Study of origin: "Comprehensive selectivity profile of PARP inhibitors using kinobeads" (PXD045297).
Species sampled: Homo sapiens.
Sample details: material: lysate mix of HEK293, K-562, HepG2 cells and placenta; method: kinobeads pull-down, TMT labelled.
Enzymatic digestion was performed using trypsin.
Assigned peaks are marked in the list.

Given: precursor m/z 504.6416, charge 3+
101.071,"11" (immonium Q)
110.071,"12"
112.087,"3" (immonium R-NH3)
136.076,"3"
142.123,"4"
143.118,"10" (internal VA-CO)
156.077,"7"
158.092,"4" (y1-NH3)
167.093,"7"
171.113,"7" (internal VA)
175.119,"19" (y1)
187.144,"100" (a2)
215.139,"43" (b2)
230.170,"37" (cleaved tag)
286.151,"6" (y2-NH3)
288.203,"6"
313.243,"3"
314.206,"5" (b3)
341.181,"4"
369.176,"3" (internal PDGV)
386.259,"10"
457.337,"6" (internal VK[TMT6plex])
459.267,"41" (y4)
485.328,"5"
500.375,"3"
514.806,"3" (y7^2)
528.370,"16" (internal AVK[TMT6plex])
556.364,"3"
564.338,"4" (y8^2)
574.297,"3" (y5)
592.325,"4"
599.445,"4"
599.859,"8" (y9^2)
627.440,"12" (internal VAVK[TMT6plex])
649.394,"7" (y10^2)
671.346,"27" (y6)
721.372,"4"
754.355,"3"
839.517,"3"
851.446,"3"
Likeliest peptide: TLVAVK[TMT6plex]PDGVQR (confident, 99%)
Elemental formula: C64[13C]4H119N18[15N]O19; Mass error: -0.3 ppm; Share of listed intensity explained: 81%; Backbone bonds with an ion: 8 of 11; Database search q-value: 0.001; Protein's organism: Homo sapiens; Measured neutral mass: 1510.903 Da; Order not shown by the fragments: T1-L2, G9-Q11